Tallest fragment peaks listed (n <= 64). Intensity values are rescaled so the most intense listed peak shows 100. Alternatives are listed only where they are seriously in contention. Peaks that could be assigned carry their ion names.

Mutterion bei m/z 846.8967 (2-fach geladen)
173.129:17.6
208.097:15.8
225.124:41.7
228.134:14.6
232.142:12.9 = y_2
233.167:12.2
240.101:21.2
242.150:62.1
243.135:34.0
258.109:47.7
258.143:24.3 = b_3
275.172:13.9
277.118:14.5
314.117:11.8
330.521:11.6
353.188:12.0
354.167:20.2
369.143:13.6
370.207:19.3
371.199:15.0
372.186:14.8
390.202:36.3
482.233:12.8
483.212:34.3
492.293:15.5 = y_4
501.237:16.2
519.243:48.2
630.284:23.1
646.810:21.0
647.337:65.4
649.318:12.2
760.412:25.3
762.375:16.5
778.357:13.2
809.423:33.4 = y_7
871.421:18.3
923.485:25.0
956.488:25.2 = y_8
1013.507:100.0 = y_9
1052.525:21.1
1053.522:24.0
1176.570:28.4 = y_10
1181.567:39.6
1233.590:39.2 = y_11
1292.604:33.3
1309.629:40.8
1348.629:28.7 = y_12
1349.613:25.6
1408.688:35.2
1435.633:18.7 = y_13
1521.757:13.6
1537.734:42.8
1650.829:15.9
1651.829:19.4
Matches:
#1 SGLSDGYGFTTDLFGR | 99%
Mods: none; Molecular formula: C75H109N19O26; Explained intensity: 23%; Backbone bonds with an ion: 9 of 15; Termini: one end was not made by the enzyme; Order taken from the database: S1-L3, T10-D12, L13-F14, G15-R16

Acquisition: The material is from Mus musculus. Peptides were produced with trypsin as the protease. MS/MS on Orbitrap Exploris 480, fragmentation by HCD.